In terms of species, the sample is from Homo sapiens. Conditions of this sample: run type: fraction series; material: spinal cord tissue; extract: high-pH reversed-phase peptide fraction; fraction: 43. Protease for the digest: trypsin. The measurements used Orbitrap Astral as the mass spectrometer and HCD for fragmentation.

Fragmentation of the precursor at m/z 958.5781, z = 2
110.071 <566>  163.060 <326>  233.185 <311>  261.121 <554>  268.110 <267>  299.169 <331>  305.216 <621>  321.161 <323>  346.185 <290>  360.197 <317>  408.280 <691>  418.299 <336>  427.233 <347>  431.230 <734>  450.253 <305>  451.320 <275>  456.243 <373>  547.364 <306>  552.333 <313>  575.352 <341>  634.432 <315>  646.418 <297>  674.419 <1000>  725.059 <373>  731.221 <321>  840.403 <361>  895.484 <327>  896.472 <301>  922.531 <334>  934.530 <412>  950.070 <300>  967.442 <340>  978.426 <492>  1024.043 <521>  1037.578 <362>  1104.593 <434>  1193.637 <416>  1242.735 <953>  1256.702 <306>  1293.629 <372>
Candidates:
#1 [TMTpro]-GGGVVPYLGTFLK[TMTpro] (confidence 0.90)
Matched intensity: 26%
Bond coverage: 4 of 12
From protein: Ral guanine nucleotide dissociation stimulator-like 2 (RGL2, O15211)
Position in protein: 425-437
Taxon: Homo sapiens
Neutral mass: 1915.142 Da
Residues the ladder does not order: G1-V4, P6-Y7, L8-L12
Labelled peaks:
110.071 <566>(none)  163.060 <326>(none)  233.185 <311>(none)  261.121 <554>(none)  268.110 <267>(none)  299.169 <331>(none)  305.216 <621>(tag ion)  321.161 <323>(none)  346.185 <290>(none)  360.197 <317>(none)  408.280 <691>(none)  418.299 <336>(none)  427.233 <347>(none)  431.230 <734>(none)  450.253 <305>(none)  451.320 <275>(y1)  456.243 <373>(none)  547.364 <306>(none)  552.333 <313>(none)  575.352 <341>(b4)  634.432 <315>(none)  646.418 <297>(a5)  674.419 <1000>(b5)  725.059 <373>(none)  731.221 <321>(none)  840.403 <361>(none)  895.484 <327>(none)  896.472 <301>(none)  922.531 <334>(none)  934.530 <412>(b7)  950.070 <300>(precursor-NH3++)  967.442 <340>(none)  978.426 <492>(none)  1024.043 <521>(none)  1037.578 <362>(none)  1104.593 <434>(none)  1193.637 <416>(none)  1242.735 <953>(y8)  1256.702 <306>(none)  1293.629 <372>(none)